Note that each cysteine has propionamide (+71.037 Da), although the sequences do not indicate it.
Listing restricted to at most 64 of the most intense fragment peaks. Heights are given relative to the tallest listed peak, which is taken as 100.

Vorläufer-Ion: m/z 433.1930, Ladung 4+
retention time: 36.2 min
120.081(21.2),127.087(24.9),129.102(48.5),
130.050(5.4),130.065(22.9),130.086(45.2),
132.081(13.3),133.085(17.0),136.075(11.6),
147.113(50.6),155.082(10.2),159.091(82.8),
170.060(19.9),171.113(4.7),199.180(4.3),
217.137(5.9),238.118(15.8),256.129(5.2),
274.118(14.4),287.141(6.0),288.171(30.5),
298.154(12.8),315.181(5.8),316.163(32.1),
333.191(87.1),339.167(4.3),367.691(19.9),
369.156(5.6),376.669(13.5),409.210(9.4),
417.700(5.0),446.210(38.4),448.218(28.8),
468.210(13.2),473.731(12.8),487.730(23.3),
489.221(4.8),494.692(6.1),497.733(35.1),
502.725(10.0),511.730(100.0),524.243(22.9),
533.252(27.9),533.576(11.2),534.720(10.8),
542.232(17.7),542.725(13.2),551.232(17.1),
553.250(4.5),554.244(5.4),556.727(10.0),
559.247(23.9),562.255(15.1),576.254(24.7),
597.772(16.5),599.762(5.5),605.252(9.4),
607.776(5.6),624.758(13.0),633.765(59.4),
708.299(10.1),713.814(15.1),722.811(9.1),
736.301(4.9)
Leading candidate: MGPTELLIEMEDWK with a calcium ion in place of two protons (+37.947 Da); the site is not settled (highly likely)
From protein: Fibrinogen beta chain (FGB, P02675) | Protein positions: 335-348
Matched peaks: y1 at 147.113; y2 at 333.191; y3 at 448.218; y5 at 708.299; y7++ at 494.692; y8++ at 551.232; y9++ at 607.776; y1-H2O at 129.102; y1-NH3 at 130.086; y2-H2O at 315.181; y2-NH3 at 316.163; y4-H2O at 559.247; y8-H2O++ at 542.232; y8-NH3++ at 542.725; y11-H2O++ at 713.814; b4-H2O at 369.156; GPT-H2O internal at 238.118; GPT internal at 256.129; immonium W at 159.091

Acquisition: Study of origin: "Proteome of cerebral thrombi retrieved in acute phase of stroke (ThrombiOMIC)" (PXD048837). Organism of origin: Homo sapiens. Conditions of this sample: material: cerebral thrombus; clinical group: acute ischemic stroke with large vessel occlusion; treatment: mechanical thrombectomy; extract: gel portion 130-40 kDa, in-gel tryptic digest. The protease here was trypsin. How were the spectra acquired? On Q Exactive, using HCD.